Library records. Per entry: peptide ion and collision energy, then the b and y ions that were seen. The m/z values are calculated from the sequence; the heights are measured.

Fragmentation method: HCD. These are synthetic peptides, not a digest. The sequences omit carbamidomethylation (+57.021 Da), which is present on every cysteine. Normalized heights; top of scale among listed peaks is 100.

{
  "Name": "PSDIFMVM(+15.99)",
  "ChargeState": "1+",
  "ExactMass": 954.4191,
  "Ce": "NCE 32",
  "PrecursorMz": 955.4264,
  "peak_list": [[790.380, 8, "b7"], [691.312, 31, "b6"], [560.271, 53, "b5"], [543.231, 10, "y4"], [413.203, 58, "b4"], [396.162, 11, "y3"], [300.119, 100, "b3"], [265.122, 29, "y2"], [185.092, 6, "b2"], [166.053, 19, "y1"]]
}

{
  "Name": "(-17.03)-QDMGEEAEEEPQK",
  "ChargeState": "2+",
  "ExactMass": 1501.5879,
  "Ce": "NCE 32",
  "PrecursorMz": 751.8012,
  "peak_list": [[1145.496, 9, "y10"], [1088.474, 4, "y9"], [959.432, 40, "y8"], [830.389, 48, "y7"], [759.352, 29, "y6"], [744.250, 4, "b7"], [673.213, 8, "b6"], [630.309, 18, "y5"], [544.171, 17, "b5"], [501.267, 20, "y4"], [415.128, 36, "b4"], [372.224, 100, "y3"], [358.107, 38, "b3"], [275.171, 5, "y2"], [147.113, 15, "y1"]]
}

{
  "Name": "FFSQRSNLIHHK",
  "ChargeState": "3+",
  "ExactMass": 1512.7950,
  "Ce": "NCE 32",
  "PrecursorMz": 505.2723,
  "peak_list": [[1230.638, 1, "b10"], [1093.579, 3, "b9"], [980.495, 2, "b8"], [867.411, 2, "b7"], [683.871, 45, "y11^2"], [647.399, 2, "y5"], [615.823, 1, "b10^2"], [610.336, 100, "y10^2"], [566.820, 5, "y9^2"], [534.315, 4, "y4"], [502.791, 2, "y8^2"], [421.231, 10, "y3"], [295.144, 6, "b2"], [284.172, 23, "y2"], [147.113, 5, "y1"]]
}

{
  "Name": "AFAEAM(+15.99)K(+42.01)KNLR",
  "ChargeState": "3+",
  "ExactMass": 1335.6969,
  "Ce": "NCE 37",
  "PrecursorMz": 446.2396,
  "peak_list": [[847.482, 9, "y6"], [700.446, 76, "y5"], [559.803, 33, "y9^2"], [530.341, 100, "y4"], [524.284, 12, "y8^2"], [459.763, 49, "y7^2"], [424.245, 27, "y6^2"], [402.246, 79, "y3"], [350.727, 33, "y5^2"], [290.150, 4, "b3"], [288.203, 30, "y2"], [219.113, 59, "b2"], [175.119, 73, "y1"]]
}

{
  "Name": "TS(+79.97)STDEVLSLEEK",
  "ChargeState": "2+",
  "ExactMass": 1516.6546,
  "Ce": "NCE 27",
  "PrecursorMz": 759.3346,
  "peak_list": [[1249.616, 15, "y11"], [1162.584, 28, "y10"], [1061.536, 39, "y9"], [946.509, 39, "y8"], [817.467, 52, "y7"], [718.398, 100, "y6"], [605.314, 83, "y5"], [572.160, 3, "b5"], [518.282, 21, "y4"], [405.198, 19, "y3"], [276.155, 19, "y2"], [269.053, 11, "b2"], [147.113, 14, "y1"]]
}

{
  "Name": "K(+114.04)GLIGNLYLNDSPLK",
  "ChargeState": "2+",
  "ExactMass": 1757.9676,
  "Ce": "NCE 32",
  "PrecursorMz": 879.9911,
  "peak_list": [[1516.837, 14, "y14"], [1499.785, 3, "b13"], [1459.816, 12, "y13"], [1346.731, 33, "y12"], [1233.647, 100, "y11"], [1176.626, 15, "y10"], [1086.631, 3, "b9"], [1062.583, 19, "y9"], [973.547, 5, "b8"], [949.499, 30, "y8"], [810.483, 8, "b7"], [786.436, 24, "y7"], [697.399, 6, "b6"], [673.352, 20, "y6"], [583.356, 6, "b5"], [559.309, 10, "y5"], [526.335, 33, "b4"], [444.282, 29, "y4"], [413.251, 61, "b3"], [357.250, 25, "y3"], [300.167, 12, "b2"], [260.197, 3, "y2"], [147.113, 8, "y1"]]
}

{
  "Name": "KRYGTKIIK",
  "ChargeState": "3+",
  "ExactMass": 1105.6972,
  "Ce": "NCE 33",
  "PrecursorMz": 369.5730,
  "peak_list": [[734.431, 51, "b6"], [606.336, 56, "b5"], [505.288, 10, "b4"], [501.376, 10, "y4"], [424.261, 23, "b7^2"], [373.281, 23, "y3"], [367.719, 28, "b6^2"], [260.197, 54, "y2"], [147.113, 100, "y1"]]
}